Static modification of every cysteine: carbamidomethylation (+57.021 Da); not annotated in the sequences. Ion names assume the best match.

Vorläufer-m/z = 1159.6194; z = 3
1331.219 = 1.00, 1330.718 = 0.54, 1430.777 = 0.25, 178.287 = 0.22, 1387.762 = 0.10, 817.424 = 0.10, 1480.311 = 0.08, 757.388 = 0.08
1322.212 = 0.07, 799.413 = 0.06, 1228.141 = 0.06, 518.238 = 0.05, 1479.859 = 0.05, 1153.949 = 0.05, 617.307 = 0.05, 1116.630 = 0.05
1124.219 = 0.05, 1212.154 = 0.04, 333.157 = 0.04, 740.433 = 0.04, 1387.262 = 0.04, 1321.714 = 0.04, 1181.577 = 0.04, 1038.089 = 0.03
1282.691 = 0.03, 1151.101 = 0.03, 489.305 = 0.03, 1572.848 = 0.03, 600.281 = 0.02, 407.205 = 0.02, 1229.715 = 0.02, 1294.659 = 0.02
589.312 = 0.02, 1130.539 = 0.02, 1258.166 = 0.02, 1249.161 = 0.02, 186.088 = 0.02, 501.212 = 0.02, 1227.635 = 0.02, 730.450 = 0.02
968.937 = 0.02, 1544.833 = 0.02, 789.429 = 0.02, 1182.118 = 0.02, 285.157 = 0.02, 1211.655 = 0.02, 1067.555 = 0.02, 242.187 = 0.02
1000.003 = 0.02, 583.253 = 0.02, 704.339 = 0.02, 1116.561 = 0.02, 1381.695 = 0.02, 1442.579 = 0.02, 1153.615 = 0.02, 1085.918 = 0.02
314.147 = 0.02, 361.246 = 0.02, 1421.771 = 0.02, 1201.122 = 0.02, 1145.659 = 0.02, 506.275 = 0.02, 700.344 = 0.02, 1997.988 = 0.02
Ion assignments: 361.246 is y3 +TIK, 489.305 is y5 +GA, 730.450 is y7 +QL, 1116.630 is y11, 1229.715 is y12 +I, 1479.859 is y14 +LH, 740.433 is y14^2, 1038.089 is y20^2, 1330.718 is y26^2, 1387.262 is y27^2 +L, 1430.777 is y28^2 +S, 1480.311 is y29^2 +V, 1572.848 is y31^2 +GQ, 333.157 is b3 +FGQ, 518.238 is b5 +GQ, 617.307 is b6 +V, 704.339 is b7 +S, 817.424 is b8 +L, 1997.988 is b20, 242.187 is y2-H2O, 789.429 is y15-NH3^2, 1321.714 is y26-H2O^2, 1322.212 is y26-NH3^2, 1421.771 is y28-H2O^2, 501.212 is b5-NH3, 600.281 is b6-NH3, 799.413 is b8-H2O, 589.312 is a6, 1153.615 is precursor-H2O^3, 1153.949 is precursor-NH3^3, 186.088 is int(GQ), 285.157 is int(GQV), 314.147 is int(QGQ), 1331.219 is y26^2 isotope, 1387.762 is y27^2 isotope
Possible sequences:
- FGQGQVSLPGGCTIGARPVDLHISGLEQLGATIK (highly likely, 90%)
Chemical formula: C152H250N44O47S; Order taken from the database: F1-Q3, G4-Q5, P9-I14, G15-D20, L21-H22, S24-E27, Q28-L29, G30-A31, T32-K34

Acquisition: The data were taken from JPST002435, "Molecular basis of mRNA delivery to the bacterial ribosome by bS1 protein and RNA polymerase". Source organism: Escherichia coli. Sample conditions: fraction: peptide SEC fraction 6. The digestion used trypsin. Instrument = Orbitrap Fusion Lumos; fragmentation = HCD.